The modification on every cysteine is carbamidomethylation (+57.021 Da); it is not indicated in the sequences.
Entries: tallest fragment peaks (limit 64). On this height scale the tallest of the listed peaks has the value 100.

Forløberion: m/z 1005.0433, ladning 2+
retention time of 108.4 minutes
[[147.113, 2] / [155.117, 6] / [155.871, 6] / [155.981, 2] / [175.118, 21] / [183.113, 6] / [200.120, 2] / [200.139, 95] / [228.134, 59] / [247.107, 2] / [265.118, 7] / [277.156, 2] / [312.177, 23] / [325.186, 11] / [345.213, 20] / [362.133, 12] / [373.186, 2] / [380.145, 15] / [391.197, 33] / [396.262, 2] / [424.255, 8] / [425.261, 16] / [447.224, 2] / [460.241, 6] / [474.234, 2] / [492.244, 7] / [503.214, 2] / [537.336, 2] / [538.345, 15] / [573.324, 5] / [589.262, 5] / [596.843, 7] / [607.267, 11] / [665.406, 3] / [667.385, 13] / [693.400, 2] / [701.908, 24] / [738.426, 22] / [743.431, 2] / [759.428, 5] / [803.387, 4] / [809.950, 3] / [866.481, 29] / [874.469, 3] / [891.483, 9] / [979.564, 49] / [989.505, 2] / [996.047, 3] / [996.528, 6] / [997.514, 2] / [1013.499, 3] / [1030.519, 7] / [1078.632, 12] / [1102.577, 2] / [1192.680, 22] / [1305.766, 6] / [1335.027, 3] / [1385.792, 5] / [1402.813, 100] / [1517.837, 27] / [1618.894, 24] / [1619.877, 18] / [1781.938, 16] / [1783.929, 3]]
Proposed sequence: NIYTDPLNVLQAELLHR
Certainty: high, 99%
Next best: nothing close
PTMs: none
Chemical formula: C90H145N25O27
Intensity explained: 88%
Backbone bonds with an ion: 15 of 16
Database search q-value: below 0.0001
Taxon: Escherichia coli
Neutral mass: 2008.072 Da
Fragment annotation:
175.118 y1
200.139 a2
228.134 b2
247.107 internal YT-H2O
265.118 internal YT
277.156 internal IY
312.177 y2
325.186 internal PLN
362.133 internal YTD-H2O
373.186 b3-H2O
380.145 internal YTD
391.197 b3
424.255 internal PLNV
425.261 y3
474.234 b4-H2O
492.244 b4
537.336 internal PLNVL
538.345 y4
589.262 b5-H2O
596.843 y10++
607.267 b5
667.385 y5
693.400 y12-NH3++
701.908 y12++
738.426 y6
759.428 y13++
809.950 y14++
866.481 y7
891.483 y15++
979.564 y8
996.047 precursor-H2O++
996.528 precursor-NH3++
1013.499 b9-NH3
1030.519 b9
1078.632 y9
1192.680 y10
1305.766 y11
1385.792 y12-NH3
1402.813 y12
1517.837 y13
1618.894 y14
1781.938 y15

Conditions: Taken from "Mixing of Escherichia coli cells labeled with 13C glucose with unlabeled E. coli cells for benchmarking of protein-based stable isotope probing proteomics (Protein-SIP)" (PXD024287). Derived from Escherichia coli. Conditions of this sample: strain: K-12; material: cell pellet; medium: M9 minimal medium with glucose. Enzymatic digestion was performed using trypsin. Note that the data were acquired on Q Exactive Plus with HCD fragmentation.